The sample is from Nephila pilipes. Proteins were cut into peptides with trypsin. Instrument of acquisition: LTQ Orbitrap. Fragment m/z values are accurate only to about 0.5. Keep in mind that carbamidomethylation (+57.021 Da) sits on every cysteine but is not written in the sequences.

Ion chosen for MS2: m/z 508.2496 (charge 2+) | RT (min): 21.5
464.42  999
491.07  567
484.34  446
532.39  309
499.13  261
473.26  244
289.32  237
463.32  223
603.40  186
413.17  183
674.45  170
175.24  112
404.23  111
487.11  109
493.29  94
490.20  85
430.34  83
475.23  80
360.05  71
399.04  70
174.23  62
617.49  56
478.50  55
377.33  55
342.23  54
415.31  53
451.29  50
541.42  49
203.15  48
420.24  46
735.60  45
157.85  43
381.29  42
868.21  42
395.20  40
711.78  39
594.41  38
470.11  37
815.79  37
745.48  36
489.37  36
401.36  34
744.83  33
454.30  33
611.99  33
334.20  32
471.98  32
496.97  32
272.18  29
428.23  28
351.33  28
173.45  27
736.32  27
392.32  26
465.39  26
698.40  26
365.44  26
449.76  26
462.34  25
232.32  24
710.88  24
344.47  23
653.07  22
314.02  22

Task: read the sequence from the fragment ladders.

In neutral form, the 2+ precursor at m/z 508.2496 has a mass of 1014.485 Da.

From the C-terminus, the y series, with water plus one proton (19.018) as its origin:
y1 175.24: +156.22 = R
y2 232.32: +57.08 = G
y3 289.32: +57.00 = G
y4 404.23: +114.91 = D
y5 475.23: +71.00 = A
y6 532.39: +57.16 = G
y7 603.40: +71.01 = A
y8 674.45: +71.05 = A
y9 745.48: +71.03 = A
From the final y ion to the full peptide (MH+): 270.01 = maybe N + R; order not shown

b series from the N-terminal end, starting value H+ (1.007):
b? 342.23: +341.22 = residues not identified by this step
b? 413.17: +70.94 = A
b? 484.34: +71.17 = A
b? 541.42: +57.08 = G

That gives [gap 270.01]AAAGADGGR; these steps do not settle the rest.

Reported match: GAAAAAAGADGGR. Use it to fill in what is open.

The gap of 270.01 is GAAA, calculated 270.133.
The whole peptide comes to 1014.484 Da, against 1014.485 measured.

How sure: 0.99
Peak assignments: b(7) (484.34) | y(6) (532.39) | prec-18(2+) (499.13) | y(3) (289.32) | y(7) (603.40) | b(6) (413.17) | y(8) (674.45) | y(1) (175.24) | y(4) (404.23) | y(5) (475.23) | b(5) (342.23) | b(8) (541.42) | b(9)-18 (594.41) | y(9) (745.48) | y(2) (232.32)